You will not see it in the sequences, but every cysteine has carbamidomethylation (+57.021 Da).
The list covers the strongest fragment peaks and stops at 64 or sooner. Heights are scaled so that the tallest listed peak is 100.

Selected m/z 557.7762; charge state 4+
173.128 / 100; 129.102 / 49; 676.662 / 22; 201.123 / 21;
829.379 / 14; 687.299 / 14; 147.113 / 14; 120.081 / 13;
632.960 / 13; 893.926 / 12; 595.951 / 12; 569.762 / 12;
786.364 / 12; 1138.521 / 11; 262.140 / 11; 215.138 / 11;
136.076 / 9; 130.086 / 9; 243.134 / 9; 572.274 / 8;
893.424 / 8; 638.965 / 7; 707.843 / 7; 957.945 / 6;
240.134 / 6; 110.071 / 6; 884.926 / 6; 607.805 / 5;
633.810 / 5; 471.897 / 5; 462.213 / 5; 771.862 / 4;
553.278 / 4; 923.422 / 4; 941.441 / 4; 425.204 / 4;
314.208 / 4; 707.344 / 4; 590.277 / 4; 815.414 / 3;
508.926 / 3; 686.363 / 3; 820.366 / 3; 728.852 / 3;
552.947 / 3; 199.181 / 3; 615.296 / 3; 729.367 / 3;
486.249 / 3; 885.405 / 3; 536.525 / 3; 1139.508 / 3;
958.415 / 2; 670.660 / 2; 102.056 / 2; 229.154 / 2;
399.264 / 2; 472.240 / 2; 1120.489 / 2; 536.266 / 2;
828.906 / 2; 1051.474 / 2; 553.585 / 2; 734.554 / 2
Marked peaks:
- 102.056: imm E
- 110.071: imm H
- 120.081: imm F
- 129.102: y1-18
- 130.086: y1-17
- 136.076: imm Y
- 147.113: y1
- 173.128: a2
- 201.123: b2
- 215.138: LE-28 internal
- 243.134: LE internal
- 262.140: y2
- 314.208: b3
- 425.204: y3
- 462.213: y7^2
- 471.897: y12^3
- 552.947: b15^3
- 553.278: p-18^4
- 569.762: y10^2
- 572.274: y4
- 595.951: y15^3
- 633.810: y11^2
- 638.965: y16^3
- 676.662: y17^3
- 686.363: b6
- 687.299: y5
- 707.344: y12^2
- 771.862: y13^2
- 786.364: y6
- 815.414: b7
- 820.366: y14-18^2
- 828.906: b15^2
- 829.379: y14^2
- 893.424: y15^2
- 893.926: b16-17^2
- 923.422: y7
- 957.945: y16^2
- 1051.474: y9
- 1138.521: y10
Suggested sequence: SLLEKDEFKSGAHVDFYDK
Confidence: high
Monoisotopic mass: 2227.0797 Da; Error: -1.8 ppm; Matched intensity: 83%; Bond coverage: 16 of 18; Protein match: Sepiapterin reductase (SPR, P35270); Organism: Homo sapiens; Measured neutral mass: 2227.076 Da; Order not shown by the fragments: S1-L2, G11-A12

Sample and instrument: Sample origin: Homo sapiens. MS2 fragmentation method: HCD.